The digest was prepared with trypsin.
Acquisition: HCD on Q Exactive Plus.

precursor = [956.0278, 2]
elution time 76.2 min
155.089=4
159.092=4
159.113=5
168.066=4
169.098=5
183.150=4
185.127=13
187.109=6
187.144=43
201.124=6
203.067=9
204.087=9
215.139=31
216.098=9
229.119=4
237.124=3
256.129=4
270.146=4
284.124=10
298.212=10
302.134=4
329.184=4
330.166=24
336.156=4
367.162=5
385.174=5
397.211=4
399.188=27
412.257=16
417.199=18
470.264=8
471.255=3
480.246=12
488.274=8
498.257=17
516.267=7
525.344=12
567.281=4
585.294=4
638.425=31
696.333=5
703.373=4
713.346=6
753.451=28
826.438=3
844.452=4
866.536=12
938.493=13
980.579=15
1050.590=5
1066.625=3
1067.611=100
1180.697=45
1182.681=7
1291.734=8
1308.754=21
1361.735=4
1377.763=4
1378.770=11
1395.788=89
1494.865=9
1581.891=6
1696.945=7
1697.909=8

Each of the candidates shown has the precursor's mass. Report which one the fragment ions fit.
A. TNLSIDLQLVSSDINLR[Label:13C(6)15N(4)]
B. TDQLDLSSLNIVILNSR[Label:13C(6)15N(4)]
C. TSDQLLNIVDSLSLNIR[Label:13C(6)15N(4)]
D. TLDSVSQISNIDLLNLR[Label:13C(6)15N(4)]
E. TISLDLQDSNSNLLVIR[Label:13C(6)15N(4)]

D; TLDSVSQISNIDLLNLR[Label:13C(6)15N(4)]. Match counts for b and y ions: 6 for A, 1 for B, 4 for C, 18 for D and 3 for E.

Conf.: 99%
Peak annotations:
internal SV-CO	159.113
internal SV-H2O	169.098
y1	185.127
internal SV	187.109
a2	187.144
internal IS	201.124
internal DS	203.067
b2	215.139
internal SQ	216.098
internal LD	229.119
internal DSV-H2O	284.124
y2	298.212
internal DSV	302.134
internal SQI	329.184
b3	330.166
b4-H2O	399.188
y3	412.257
b4	417.199
a5	488.274
b5-H2O	498.257
b5	516.267
y4	525.344
b6-H2O	585.294
y5	638.425
b7-H2O	713.346
y6	753.451
b8-H2O	826.438
y7	866.536
y8	980.579
y9-NH3	1050.590
y9	1067.611
y10	1180.697
y11-NH3	1291.734
y11	1308.754
y12-NH3	1378.770
y12	1395.788
y13	1494.865
y14	1581.891